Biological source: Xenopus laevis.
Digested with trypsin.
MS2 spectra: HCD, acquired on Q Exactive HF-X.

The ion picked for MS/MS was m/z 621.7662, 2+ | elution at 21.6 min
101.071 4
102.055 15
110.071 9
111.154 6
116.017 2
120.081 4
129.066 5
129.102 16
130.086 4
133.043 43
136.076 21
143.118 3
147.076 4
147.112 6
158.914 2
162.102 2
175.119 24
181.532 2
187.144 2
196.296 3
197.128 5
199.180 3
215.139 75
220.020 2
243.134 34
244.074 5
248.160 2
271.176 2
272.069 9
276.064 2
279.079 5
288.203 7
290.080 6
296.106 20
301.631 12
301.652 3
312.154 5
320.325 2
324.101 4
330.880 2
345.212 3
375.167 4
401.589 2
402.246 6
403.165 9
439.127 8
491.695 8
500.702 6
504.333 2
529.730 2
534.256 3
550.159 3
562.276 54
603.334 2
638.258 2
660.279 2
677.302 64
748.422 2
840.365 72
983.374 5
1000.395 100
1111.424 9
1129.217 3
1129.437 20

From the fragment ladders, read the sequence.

The neutral mass calculated from the precursor m/z 621.7662 and charge 2+ is 1241.518 Da.

y series read C-terminus first; origin at water plus a proton (19.018):
y1 175.119: +156.101 = R
y2 288.203: +113.084 = L/I
y3 402.246: +114.043 = N
y4 562.276: +160.030 = C(+57.02)
y5 677.302: +115.026 = D
y6 840.365: +163.063 = Y
y7 1000.395: +160.030 = C(+57.02)
y8 1129.437: +129.042 = E
End of the y ladder to MH+: 113.09 = L/I

b fragments, read from the N-terminus, starting with one proton (1.007):
b2 243.134: +242.127 = a gap that fits E + L/I, or K + N (order open)
b3 403.165: +160.031 = C(+57.02)

LEC(cam)YDC(cam)NIR, calculated mass 1241.517 Da, is the peptide that was matched. The steps do not tell L from I, so the letters chosen there are not shown by the ladders.

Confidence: 99%
Interpreted peaks:
Imm-E 102.055
Imm-C(cam) 133.043
Imm-Y 136.076
y1 175.119
a2 215.139
b2 243.134
y2-NH3 271.176
internal EC(cam)-H2O 272.069
internal DC(cam) 276.064
y2 288.203
internal EC(cam) 290.080
internal C(cam)Y-CO 296.106
internal C(cam)Y 324.101
a3 375.167
y3 402.246
b3 403.165
internal C(cam)YD 439.127
y7-H2O²⁺ 491.695
y7²⁺ 500.702
y4 562.276
y5-NH3 660.279
y5 677.302
y6 840.365
y7-NH3 983.374
y7 1000.395
y8-H2O 1111.424
y8 1129.437